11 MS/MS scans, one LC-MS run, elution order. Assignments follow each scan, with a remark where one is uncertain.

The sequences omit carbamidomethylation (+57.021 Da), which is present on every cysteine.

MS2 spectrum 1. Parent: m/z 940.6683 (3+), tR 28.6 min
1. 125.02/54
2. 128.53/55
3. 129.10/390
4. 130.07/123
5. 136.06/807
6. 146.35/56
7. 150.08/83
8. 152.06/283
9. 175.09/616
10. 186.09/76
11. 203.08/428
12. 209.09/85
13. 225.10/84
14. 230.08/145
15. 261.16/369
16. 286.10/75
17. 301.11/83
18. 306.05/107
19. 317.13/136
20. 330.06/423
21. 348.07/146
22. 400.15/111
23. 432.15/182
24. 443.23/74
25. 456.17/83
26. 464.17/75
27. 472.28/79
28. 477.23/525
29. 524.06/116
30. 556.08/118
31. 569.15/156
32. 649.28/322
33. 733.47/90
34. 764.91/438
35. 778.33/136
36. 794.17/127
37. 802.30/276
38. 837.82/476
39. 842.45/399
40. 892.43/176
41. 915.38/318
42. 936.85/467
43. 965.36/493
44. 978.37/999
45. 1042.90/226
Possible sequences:
#1 MANDSTETS[+79.9663]EAGEEEEDHEGDSENK: 70%
#2 MANDST[+79.9663]ETSEAGEEEEDHEGDSENK: 5%
#3 MANDS[+79.9663]TETSEAGEEEEDHEGDSENK: 5%
#4 MANDSTET[+79.9663]SEAGEEEEDHEGDSENK: 5%
Too few site-determining ions to place the modification firmly.
Protein's organism: Homo sapiens; Measured neutral mass: 2818.983 Da
Assigned peaks for the leading candidate:
261.16,y2
477.23,y4
649.28,y6
915.38,y8
802.30,y14^2
837.82,y15^2
203.08,b2
317.13,b3
432.15,b4
129.10,y1-18
936.85,y17-98^2
175.09,a2
301.11,int AND

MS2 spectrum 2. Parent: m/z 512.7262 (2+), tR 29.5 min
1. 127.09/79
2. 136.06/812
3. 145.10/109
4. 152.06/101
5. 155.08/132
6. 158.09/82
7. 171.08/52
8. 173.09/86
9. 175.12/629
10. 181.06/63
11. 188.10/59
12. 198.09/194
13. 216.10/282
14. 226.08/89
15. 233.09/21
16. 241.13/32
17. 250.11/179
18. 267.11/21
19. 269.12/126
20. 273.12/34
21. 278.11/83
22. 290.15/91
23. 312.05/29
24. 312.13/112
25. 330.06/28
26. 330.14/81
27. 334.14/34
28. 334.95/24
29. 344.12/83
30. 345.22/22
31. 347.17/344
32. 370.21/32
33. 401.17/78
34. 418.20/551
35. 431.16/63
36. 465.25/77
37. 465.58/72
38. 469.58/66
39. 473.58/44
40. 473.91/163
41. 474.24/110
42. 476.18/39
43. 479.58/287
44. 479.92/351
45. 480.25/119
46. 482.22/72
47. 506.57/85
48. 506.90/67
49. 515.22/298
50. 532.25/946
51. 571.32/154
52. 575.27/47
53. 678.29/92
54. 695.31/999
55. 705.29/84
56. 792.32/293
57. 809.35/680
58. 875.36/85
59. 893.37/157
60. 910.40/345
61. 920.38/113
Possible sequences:
#1 [+43.0058]-ATNYNAGDR: 90%
Share of listed intensity explained: 61%; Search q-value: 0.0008; Protein's organism: Homo sapiens; Measured neutral mass: 1023.438 Da; Residues whose order the peaks leave open: none
Assigned peaks:
175.12,y1
290.15,y2
347.17,y3
418.20,y4
532.25,y5
695.31,y6
809.35,y7
910.40,y8
216.10,b2
330.14,b3
678.29,b6
158.09,y1-17
273.12,y2-17
401.17,y4-17
515.22,y5-17
792.32,y7-17
893.37,y8-17
198.09,b2-18
312.13,b3-18
476.18,b4-17
188.10,a2
278.11,int NY

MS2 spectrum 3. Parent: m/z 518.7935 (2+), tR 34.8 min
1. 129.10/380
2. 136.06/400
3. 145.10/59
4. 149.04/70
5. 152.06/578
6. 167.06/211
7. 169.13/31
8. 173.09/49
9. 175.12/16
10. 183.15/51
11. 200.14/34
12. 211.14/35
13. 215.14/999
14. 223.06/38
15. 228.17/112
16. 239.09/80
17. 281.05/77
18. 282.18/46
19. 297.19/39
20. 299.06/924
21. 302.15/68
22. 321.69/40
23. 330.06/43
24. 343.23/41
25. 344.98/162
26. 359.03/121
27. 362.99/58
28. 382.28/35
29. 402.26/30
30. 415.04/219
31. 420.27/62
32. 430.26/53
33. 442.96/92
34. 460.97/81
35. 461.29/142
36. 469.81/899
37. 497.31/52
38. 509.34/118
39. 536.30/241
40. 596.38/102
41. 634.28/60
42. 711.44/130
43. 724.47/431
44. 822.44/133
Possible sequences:
#1 KVS[+79.9663]IVSKPV: 98%
Share of listed intensity explained: 40%; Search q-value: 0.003; Protein's organism: Homo sapiens; Measured neutral mass: 1035.572 Da; Residues whose order the peaks leave open: K1-V2, S3-V5, P8-V9
Assigned peaks:
215.14,y2
343.23,y3
430.26,y4
228.17,b2
822.44,b7
711.44,y7-98
211.14,b2-17
297.19,b3-98
509.34,b5-98
596.38,b6-98
724.47,b7-98
469.81,parent-98^2

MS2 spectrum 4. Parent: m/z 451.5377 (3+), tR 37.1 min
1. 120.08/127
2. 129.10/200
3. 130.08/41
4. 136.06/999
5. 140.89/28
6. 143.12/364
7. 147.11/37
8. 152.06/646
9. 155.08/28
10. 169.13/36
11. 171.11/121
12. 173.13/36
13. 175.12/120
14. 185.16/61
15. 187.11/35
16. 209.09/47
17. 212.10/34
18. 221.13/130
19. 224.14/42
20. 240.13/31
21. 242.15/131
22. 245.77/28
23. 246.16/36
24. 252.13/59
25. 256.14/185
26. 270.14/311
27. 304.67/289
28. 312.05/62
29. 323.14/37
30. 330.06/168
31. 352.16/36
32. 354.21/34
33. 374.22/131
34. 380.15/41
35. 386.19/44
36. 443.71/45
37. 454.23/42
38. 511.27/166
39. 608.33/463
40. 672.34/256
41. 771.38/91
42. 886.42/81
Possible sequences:
#1 SS[+79.9663]LVDYPHQAR: 65%
#2 S[+79.9663]SLVDYPHQAR: 35%
Too few site-determining ions to place the modification firmly.
Protein's organism: Homo sapiens; Measured neutral mass: 1351.591 Da
Assigned peaks for the leading candidate:
175.12,y1
246.16,y2
374.22,y3
511.27,y4
256.14,y4^2
608.33,y5
304.67,y5^2
771.38,y6
386.19,y6^2
886.42,y7
443.71,y7^2
270.14,b3-98
380.15,int S[+79.9663]LV

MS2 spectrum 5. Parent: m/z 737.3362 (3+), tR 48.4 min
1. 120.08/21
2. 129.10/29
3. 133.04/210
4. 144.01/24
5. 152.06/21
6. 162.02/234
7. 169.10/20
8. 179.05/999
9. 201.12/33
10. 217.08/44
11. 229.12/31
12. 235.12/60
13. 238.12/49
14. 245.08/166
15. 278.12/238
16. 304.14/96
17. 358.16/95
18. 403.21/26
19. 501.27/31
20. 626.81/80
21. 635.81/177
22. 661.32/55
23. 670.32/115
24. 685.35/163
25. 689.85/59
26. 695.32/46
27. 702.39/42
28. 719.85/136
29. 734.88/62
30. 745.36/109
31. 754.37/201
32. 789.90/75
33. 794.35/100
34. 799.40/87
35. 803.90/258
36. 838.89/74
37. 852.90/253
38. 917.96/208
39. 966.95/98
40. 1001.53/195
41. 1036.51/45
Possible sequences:
#1 APS[+79.9663]PHVVQENLHSEVVEVC: 65%
#2 APSPHVVQENLHS[+79.9663]EVVEVC: 20%
Too few site-determining ions to place the modification firmly.
Protein's organism: Homo sapiens; Measured neutral mass: 2208.987 Da
Assigned peaks for the leading candidate:
179.05,y1
278.12,y2
169.10,b2
695.32,b12^2
852.90,b15^2
966.95,b17^2
238.12,b3-98
689.85,b13-98^2
754.37,b14-98^2
794.35,b14-18^2
803.90,b15-98^2
917.96,b17-98^2
201.12,int EV-28
217.08,int SE
229.12,int EV
235.12,int PH
133.04,immonium C(cam)

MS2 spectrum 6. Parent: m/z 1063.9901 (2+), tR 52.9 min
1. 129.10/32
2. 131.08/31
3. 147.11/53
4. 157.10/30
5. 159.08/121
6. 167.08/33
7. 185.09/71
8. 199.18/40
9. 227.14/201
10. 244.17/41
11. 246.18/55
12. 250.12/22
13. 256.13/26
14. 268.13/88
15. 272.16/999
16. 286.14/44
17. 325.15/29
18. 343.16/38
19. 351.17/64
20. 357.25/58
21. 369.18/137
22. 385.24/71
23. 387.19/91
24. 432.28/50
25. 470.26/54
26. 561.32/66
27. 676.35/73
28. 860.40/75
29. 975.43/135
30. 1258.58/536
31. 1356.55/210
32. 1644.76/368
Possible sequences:
#1 SAIIPSTTPSVDS[+79.9663]DDESVVK: 98%
Share of listed intensity explained: 84%; Protein's organism: Homo sapiens; Measured neutral mass: 2125.966 Da; Residues whose order the peaks leave open: S1-A2, P5-T8, P9-D14, S17-V18
Assigned peaks:
147.11,y1
246.18,y2
432.28,y4
561.32,y5
676.35,y6
1356.55,y12
159.08,b2
272.16,b3
385.24,b4
129.10,y1-18
860.40,y8-98
975.43,y9-98
1258.58,y12-98
1644.76,y16-98
131.08,a2
244.17,a3
357.25,a4
157.10,int PS-28
167.08,int PS-18
185.09,int PS
268.13,int PST-18
286.14,int PST
387.19,int PSTT

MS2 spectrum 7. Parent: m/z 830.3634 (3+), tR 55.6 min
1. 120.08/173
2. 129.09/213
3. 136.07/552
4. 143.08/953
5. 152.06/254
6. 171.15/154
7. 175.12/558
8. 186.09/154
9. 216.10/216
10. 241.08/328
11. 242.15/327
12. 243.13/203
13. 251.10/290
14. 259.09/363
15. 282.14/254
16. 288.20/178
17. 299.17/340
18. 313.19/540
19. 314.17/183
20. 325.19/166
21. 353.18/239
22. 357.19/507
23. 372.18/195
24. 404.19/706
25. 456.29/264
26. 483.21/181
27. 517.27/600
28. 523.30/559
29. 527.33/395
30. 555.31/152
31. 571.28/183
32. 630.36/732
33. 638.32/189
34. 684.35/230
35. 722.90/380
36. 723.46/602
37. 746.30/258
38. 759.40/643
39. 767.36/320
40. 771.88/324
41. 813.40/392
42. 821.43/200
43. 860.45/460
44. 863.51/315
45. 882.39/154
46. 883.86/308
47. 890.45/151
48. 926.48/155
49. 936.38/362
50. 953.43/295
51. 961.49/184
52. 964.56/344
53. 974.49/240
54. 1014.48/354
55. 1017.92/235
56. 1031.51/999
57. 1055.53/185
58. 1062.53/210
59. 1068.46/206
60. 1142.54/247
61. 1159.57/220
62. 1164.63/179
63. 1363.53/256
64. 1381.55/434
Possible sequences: unknown
Measured neutral mass: 2488.068 Da

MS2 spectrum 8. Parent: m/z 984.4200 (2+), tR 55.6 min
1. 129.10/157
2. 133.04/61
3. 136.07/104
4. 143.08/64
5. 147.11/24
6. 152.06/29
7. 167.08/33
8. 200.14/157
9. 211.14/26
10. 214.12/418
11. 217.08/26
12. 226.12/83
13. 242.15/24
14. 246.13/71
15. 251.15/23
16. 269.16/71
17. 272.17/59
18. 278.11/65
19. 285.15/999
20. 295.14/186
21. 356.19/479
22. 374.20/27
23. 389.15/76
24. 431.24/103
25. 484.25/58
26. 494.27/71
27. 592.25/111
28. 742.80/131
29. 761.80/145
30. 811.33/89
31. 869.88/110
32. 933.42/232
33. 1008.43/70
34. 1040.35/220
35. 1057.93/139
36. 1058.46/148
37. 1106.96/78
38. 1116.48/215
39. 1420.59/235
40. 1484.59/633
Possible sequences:
#1 [+43.0058]-GIAAQPLYAGYCNHENM[+15.9949]: 25%
#2 [+43.0058]-GIAAQPLYAGYCNH[+15.9949]ENM: 10%
Too few site-determining ions to place the modification firmly.
Measured neutral mass: 1966.825 Da
Assigned peaks for the leading candidate:
1040.35,y8
1484.59,y12
742.80,y12^2
214.12,b2
285.15,b3
356.19,b4
484.25,b5
1420.59,y12-64
143.08,int AA
211.14,int PL
226.12,int QP
374.20,int PLY
133.04,immonium C(cam)

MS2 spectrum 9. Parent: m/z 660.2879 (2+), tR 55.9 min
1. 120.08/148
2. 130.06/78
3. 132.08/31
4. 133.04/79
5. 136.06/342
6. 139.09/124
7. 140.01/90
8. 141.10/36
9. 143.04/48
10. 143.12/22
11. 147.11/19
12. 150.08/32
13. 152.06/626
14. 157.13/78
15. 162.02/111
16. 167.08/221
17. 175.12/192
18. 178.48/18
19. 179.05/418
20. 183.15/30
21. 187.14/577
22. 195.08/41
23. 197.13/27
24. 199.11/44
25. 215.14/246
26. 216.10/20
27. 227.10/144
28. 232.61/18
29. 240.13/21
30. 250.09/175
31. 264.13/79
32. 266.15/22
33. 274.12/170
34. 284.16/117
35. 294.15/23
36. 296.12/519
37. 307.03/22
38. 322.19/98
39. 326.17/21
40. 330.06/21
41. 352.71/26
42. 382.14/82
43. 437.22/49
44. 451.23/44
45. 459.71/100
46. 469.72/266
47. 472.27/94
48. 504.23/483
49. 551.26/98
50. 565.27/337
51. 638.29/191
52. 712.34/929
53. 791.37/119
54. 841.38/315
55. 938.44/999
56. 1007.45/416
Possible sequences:
#1 TLS[+79.9663]PEFNERF: 99%
Share of listed intensity explained: 54%; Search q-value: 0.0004; Protein's organism: Homo sapiens; Measured neutral mass: 1318.561 Da; Residues whose order the peaks leave open: T1-L2, R9-F10
Assigned peaks:
322.19,y2
451.23,y3
565.27,y4
712.34,y5
841.38,y6
938.44,y7
469.72,y7^2
215.14,b2
382.14,b3
1007.45,y8-98
504.23,y8-98^2
197.13,b2-18
284.16,b3-98
187.14,a2
199.11,int PE-28
227.10,int PE
120.08,immonium F

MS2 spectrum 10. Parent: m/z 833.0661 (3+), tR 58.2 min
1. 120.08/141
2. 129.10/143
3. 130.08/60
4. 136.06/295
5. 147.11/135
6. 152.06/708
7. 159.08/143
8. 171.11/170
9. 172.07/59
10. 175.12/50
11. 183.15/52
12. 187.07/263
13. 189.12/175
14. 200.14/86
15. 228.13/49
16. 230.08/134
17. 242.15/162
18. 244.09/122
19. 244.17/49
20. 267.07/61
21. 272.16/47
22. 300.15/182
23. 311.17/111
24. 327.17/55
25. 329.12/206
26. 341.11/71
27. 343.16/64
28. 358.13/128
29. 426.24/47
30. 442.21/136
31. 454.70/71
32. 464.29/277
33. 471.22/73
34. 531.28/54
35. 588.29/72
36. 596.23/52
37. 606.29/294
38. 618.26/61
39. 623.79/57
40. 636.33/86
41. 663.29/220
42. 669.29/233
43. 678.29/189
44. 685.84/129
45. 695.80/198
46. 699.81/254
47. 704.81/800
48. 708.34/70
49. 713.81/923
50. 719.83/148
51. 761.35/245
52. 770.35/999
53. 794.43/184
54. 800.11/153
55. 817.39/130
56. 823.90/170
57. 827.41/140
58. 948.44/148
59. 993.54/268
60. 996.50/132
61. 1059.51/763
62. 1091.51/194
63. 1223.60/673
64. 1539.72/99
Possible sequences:
#1 TPGAVNACHLSCSALLQDNIADAV: 90%
Share of listed intensity explained: 37%; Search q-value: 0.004; Protein's organism: Homo sapiens; Measured neutral mass: 2496.176 Da; Residues whose order the peaks leave open: T1-A4, N6-H9, L10-S13, L16-D18, N19-D22, A23-V24
Assigned peaks:
189.12,y2
327.17,b4
426.24,b5
454.70,b9^2
678.29,b13^2
713.81,b14^2
1539.72,b15
770.35,b15^2
948.44,b18^2
669.29,b13-18^2
704.81,b14-18^2
761.35,b15-18^2
171.11,a2
228.13,a3
272.16,int SAL
300.15,int IAD
343.16,int DNI
358.13,int QDN
471.22,int LQDN

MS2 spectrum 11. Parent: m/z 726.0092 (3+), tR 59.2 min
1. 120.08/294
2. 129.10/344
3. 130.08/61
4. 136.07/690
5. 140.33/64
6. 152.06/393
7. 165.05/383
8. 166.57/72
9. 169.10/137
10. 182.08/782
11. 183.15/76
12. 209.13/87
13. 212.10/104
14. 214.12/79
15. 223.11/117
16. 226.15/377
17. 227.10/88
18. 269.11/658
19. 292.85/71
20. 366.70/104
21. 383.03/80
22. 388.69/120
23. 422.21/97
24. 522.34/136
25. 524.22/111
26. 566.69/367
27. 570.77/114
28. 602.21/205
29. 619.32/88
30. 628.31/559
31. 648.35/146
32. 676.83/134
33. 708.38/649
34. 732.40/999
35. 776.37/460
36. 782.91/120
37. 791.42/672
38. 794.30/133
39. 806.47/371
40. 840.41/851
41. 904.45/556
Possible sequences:
#1 KPS[+79.9663]LIGLDPEQGHLNPMSY: 90%
Share of listed intensity explained: 45%; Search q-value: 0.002; Protein's organism: Homo sapiens; Measured neutral mass: 2175.006 Da; Residues whose order the peaks leave open: K1-P2, S3-I5, G6-D8, P9-N15, P16-M17
Assigned peaks:
182.08,y1
269.11,y2
226.15,b2
619.32,b5
904.45,b8
840.41,b15^2
209.13,b2-17
806.47,b8-98
791.42,b15-98^2
212.10,int NP
227.10,int PE
422.21,int GHLN
136.07,immonium Y

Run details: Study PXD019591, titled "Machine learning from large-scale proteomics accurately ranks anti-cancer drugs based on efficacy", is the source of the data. The sample originates from Homo sapiens. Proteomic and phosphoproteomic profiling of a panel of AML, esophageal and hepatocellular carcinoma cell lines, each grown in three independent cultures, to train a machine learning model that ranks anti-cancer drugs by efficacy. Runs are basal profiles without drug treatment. Experimental condition: material: cancer cell line. The peptides come from proteins digested with trypsin. These spectra were measured on Q Exactive Plus.